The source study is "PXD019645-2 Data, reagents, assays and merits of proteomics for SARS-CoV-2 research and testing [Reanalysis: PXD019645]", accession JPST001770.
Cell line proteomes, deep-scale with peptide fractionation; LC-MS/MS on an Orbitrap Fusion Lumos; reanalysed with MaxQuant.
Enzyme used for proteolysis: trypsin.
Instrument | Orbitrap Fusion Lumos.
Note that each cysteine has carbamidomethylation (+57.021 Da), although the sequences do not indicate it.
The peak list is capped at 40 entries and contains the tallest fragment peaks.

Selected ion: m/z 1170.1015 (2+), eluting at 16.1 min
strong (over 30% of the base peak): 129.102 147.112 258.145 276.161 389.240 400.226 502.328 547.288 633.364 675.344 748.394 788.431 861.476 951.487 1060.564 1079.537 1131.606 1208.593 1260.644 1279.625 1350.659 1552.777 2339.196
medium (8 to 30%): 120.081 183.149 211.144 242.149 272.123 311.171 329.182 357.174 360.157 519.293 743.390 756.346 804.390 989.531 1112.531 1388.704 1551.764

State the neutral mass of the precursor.
Result 2338.188 Da; calc: (m/z − 1.00728) × 2.

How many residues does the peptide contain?
20 residues in total.

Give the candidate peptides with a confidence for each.
KAEAFQLYQEAAQLDMLLEK [99%]

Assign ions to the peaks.
120.08,F immonium
129.10,y1-H2O
147.11,y1
242.15,internal QL
258.15,y2-H2O
272.12,internal AEA
311.17,b3-H2O
329.18,b3
357.17,internal QLD
360.16,internal LDM
389.24,y3
400.23,b4
502.33,y4
519.29,a5
547.29,b5
633.36,y5
675.34,b6
748.39,y6
788.43,b7
861.48,y7
951.49,b8
989.53,y8
1060.56,y9
1079.54,b9
1131.61,y10
1208.59,b10
1260.64,y11
1279.63,b11
1350.66,b12
1388.70,y12
1551.76,y13
1552.78,y13 M+1
2339.20,parent